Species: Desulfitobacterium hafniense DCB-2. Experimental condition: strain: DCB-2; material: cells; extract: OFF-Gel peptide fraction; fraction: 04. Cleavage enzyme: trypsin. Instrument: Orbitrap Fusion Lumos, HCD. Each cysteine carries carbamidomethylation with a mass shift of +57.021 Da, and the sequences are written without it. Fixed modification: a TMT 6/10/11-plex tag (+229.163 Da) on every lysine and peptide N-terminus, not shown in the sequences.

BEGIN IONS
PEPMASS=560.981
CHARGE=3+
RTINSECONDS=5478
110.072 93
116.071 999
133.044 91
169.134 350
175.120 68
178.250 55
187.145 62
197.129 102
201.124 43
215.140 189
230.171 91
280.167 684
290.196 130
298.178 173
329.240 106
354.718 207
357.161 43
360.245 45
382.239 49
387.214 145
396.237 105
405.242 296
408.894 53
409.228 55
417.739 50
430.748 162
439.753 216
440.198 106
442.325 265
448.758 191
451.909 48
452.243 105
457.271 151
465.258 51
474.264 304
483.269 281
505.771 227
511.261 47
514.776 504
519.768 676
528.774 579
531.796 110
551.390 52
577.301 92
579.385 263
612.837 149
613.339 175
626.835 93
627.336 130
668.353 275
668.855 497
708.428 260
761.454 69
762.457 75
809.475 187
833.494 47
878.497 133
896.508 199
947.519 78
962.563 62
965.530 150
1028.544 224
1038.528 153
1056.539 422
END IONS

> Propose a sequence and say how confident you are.
VLHETSCPVTIVP (confidence 99%)

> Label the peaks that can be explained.
immonium H: 110.072
y1: 116.071
immonium C(cam): 133.044
y2-H2O: 197.129
int(VT): 201.124
y2: 215.140
cleaved tag: 230.171
int(PVT-H2O): 280.167
b3^2: 290.196
int(PVT): 298.178
b1: 329.240
b4^2: 354.718
int(CPV): 357.161
b5-H2O^2: 396.237
b5^2: 405.242
b6-H2O^2: 439.753
b2: 442.325
b6^2: 448.758
b7-H2O^2: 519.768
b7^2: 528.774
a3: 551.390
b8^2: 577.301
b3: 579.385
b9^2: 626.835
b9^2 iso1: 627.336
b10-H2O^2: 668.353
b4: 708.428
b5: 809.475
b6-H2O: 878.497
b6: 896.508
a7: 1028.544
b7-H2O: 1038.528
b7: 1056.539